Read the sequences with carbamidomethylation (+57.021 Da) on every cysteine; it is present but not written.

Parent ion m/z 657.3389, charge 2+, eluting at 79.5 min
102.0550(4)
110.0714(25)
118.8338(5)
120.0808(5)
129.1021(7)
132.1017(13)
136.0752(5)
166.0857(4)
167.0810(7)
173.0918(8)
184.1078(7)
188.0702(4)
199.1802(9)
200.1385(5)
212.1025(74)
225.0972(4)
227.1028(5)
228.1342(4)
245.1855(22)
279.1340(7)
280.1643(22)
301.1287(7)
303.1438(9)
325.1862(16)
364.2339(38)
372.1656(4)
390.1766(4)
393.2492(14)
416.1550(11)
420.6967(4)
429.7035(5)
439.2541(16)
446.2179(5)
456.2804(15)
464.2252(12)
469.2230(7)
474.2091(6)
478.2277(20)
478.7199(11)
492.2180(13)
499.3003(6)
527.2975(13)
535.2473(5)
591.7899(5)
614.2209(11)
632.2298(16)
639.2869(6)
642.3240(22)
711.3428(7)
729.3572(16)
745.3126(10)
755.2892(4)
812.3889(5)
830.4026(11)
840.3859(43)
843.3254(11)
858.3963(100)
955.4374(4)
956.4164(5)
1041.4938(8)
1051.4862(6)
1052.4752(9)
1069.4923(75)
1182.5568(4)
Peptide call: IIHYDSEPNLL
ID confidence: confident
PTMs: none
Formula: C60H92N14O19
Monoisotopic mass: 1312.6663 Da
Share of listed intensity explained: 74%
Bond coverage: 8 of 10
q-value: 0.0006
Protein: AP-2 complex subunit alpha-1 (AP2A1, O95782)
Residues: 317-327
Species: Homo sapiens
Assignments:
858.3963 → b7
1069.4923 → b9
212.1025 → int. PN
840.3859 → b7-H2O
364.2339 → b3
110.0714 → imm. H
642.3240 → b5
245.1855 → y2
478.2277 → b8^2
729.3572 → b6
439.2541 → y4-NH3
325.1862 → int. PNL
456.2804 → y4
132.1017 → y1
527.2975 → b4
416.1550 → int. HYD
830.4026 → a7
199.1802 → a2
1052.4752 → b9-NH3
1041.4938 → a9
184.1078 → int. PN-CO
469.2230 → b8-H2O^2
301.1287 → int. HY
711.3428 → b6-H2O
1051.4862 → b9-H2O
499.3003 → a4
136.0752 → imm. Y
429.7035 → b7^2
227.1028 → int. EP
535.2473 → b9^2
200.1385 → int. NL-CO
591.7899 → b10^2
228.1342 → int. NL
102.0550 → imm. E
420.6967 → b7-H2O^2

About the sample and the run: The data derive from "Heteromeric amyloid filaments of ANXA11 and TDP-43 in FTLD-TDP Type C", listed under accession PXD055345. The sample comes from Homo sapiens. Experimental condition: material: prefrontal cortex, sarkosyl-insoluble filament extract; clinical group: FTLD-TDP type C; extract: sarkosyl-insoluble, chymotrypsin digest; fraction: 2. Proteins were cut into peptides with chymotrypsin. Instrument used: Q Exactive Plus. Fragmentation used: HCD.